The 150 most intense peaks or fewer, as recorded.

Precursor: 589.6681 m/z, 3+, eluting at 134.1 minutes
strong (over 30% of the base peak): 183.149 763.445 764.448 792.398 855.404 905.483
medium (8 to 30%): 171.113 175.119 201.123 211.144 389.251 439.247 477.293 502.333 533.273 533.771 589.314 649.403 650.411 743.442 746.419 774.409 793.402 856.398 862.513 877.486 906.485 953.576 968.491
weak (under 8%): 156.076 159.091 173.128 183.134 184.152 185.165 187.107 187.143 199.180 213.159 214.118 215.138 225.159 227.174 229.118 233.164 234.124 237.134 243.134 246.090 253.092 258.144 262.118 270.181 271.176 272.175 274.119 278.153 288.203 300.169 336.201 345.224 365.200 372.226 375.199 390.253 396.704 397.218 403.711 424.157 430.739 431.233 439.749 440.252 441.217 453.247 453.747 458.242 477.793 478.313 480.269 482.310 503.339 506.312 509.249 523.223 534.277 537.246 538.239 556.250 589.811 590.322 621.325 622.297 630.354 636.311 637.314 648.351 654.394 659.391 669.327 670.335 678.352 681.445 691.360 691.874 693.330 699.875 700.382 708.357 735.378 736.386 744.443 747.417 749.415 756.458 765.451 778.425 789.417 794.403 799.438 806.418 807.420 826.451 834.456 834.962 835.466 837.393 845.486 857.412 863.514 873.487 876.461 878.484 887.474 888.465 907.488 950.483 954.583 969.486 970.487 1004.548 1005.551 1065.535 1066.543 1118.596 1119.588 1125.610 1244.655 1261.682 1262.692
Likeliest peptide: VAVVHN[Deamidated]GNLVNFLTLR 0.90; else VAVVHNGN[Deamidated]LVNFLTLR 0.05
Mods: deamidation on N6
Chemical formula: C80H131N23O22
Precursor mass error: -0.8 ppm
Intensity explained: 54%
Bonds covered: 13 of 15
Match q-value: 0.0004
Protein's organism: Aquifex aeolicus
Observed mass: 1765.982 Da
Order not fixed by the main ion series: V1-A2, N6-G7
What each peak is for the leading candidate:
ion	m/z
b2	171.113
y1	175.119
int. LV-CO	185.165
int. LT-CO	187.143
int. LV	213.159
int. VN	214.118
int. LT	215.138
int. NF-CO	234.124
int. VH	237.134
int. HN[Deamidated]	253.092
int. NF	262.118
b3	270.181
y2-NH3	271.176
y2	288.203
int. VVH	336.201
y3-NH3	372.226
int. NFL	375.199
y3	389.251
y3 iso1	390.253
b8 2+	396.704
int. HN[Deamidated]GN	424.157
b9 2+	453.247
b9 2+ iso1	453.747
a5	478.313
y4	502.333
y4 iso1	503.339
b5	506.312
y5	649.403
y5 iso1	650.411
b7	678.352
y12-NH3 2+	691.360
y12 2+	699.875
y12 2+ iso1	700.382
y6-NH3	746.419
y6-NH3 iso1	747.417
y13 2+	749.415
y6	763.445
y6 iso1	764.448
y6 iso2	765.451
b8	792.398
b8 iso1	793.402
b8 iso2	794.403
y7-NH3	845.486
y7	862.513
y7 iso1	863.514
a9	877.486
a9 iso1	878.484
b9-H2O	887.474
b9-NH3	888.465
b9	905.483
b9 iso1	906.485
b9 iso2	907.488
b10	1004.548
b10 iso1	1005.551
b11	1118.596
y11-NH3	1244.655
y11	1261.682
y11 iso1	1262.692

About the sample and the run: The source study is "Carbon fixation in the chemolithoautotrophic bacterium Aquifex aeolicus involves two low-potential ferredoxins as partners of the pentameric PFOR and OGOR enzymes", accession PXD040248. Species of origin: Aquifex aeolicus. Conditions of this sample: strain: VF5; material: cells; medium: SME mineral medium with thiosulfate under H2/CO2; time: late exponential phase; extract: total protein extract (5% SDS), S-Trap digestion. Proteolytic enzyme: trypsin. Spectra were acquired by HCD fragmentation; the instrument was Q Exactive.